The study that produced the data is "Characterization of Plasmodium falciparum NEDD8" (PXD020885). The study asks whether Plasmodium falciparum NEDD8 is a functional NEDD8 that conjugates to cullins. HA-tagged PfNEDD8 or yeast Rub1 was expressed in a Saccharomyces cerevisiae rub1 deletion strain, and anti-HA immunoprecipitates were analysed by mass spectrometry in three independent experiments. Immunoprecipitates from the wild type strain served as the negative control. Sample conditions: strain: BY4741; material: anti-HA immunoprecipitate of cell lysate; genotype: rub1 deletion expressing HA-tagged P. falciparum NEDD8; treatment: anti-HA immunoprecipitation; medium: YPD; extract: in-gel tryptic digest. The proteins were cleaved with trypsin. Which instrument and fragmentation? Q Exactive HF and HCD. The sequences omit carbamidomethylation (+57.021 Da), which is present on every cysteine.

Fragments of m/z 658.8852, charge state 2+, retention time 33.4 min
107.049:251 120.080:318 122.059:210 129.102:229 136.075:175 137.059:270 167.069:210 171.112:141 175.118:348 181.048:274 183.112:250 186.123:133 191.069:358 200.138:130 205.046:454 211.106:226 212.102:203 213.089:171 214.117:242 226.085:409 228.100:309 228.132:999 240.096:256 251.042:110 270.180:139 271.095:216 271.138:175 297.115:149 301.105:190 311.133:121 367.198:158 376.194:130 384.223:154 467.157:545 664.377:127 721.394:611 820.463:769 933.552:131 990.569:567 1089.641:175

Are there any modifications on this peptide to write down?
None.

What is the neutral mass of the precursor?
Result 1315.756 Da; calc: (m/z − 1.00728) × 2.

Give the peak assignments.
120.08	imm(F)
171.11	internal-GI
175.12	y1
186.12	internal-NV-CO
200.14	a2
211.11	b2-NH3
214.12	internal-NV
228.13	b2
270.18	internal-VGI
271.14	internal-NVG
367.20	b4-NH3
376.19	y3-NH3
384.22	b4
664.38	y6
721.39	y7
820.46	y8
933.55	y9
990.57	y10
1089.64	y11

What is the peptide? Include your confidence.
LNVGIVGTGIFAR
P(correct): 0.99
Alternatives: none close

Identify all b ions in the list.
b2 and b4.

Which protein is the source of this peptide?
Uncharacterized protein YMR315W (YMR315W, Q04869), residues 4 to 16.

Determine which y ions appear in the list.
y1, y6, y7, y8, y9, y10 and y11.